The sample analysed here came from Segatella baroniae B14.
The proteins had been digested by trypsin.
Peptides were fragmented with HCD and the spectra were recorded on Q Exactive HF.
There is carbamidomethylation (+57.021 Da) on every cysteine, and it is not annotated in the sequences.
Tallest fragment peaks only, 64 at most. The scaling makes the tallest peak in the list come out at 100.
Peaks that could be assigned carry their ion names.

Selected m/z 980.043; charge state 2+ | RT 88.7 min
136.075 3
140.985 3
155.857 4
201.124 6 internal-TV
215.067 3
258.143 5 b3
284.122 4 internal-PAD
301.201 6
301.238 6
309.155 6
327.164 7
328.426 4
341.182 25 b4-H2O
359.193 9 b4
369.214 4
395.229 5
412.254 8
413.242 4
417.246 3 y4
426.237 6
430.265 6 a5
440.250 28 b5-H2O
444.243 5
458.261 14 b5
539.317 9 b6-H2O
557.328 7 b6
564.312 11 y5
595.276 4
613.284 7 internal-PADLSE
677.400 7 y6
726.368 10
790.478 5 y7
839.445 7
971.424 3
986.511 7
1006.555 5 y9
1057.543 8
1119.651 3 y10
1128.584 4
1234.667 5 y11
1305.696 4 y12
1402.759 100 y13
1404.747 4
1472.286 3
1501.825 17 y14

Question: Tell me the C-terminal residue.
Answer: Lysine (K)

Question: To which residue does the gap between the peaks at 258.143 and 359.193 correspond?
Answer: Delta = 101.050; match: threonine (T) (residue mass 101.048).

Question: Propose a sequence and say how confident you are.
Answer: SGITVVPADLSELIFAAQK
Confidence: high, 99%